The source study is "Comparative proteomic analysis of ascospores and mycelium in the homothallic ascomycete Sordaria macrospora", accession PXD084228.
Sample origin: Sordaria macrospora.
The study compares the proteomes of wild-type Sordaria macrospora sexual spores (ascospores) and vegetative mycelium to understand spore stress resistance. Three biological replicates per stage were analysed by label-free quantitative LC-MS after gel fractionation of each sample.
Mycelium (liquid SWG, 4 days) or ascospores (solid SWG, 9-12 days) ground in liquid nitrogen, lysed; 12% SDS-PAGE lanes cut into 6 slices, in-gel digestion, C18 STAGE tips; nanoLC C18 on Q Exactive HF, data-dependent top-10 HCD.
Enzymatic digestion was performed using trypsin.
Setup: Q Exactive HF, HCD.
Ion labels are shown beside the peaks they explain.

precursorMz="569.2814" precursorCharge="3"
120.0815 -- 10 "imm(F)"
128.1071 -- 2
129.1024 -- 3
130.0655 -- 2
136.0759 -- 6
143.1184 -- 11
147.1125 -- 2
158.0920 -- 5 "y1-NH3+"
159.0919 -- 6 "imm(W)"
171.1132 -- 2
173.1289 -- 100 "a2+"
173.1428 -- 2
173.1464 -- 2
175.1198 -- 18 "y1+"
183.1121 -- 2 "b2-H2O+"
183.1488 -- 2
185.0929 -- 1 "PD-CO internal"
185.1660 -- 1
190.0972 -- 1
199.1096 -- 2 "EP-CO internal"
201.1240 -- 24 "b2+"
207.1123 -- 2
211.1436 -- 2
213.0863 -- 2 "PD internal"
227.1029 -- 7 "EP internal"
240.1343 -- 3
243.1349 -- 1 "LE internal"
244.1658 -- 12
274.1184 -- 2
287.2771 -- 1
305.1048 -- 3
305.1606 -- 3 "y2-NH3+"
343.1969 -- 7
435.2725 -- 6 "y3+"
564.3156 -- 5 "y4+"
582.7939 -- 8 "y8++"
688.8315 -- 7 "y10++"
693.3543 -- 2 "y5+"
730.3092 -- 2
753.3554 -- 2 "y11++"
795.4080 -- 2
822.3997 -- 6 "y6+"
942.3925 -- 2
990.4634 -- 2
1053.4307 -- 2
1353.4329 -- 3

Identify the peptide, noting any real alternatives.
1. SLEPDWREEEIFR: confident, 99%

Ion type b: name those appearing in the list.
b2.

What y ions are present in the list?
y1, y3, y4, y5, y6, y8, y10 and y11.

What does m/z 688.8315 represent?
m/z 688.8315 is assigned as y10++, that is, the last 10 residues (PDWREEEIFR), charge 2+.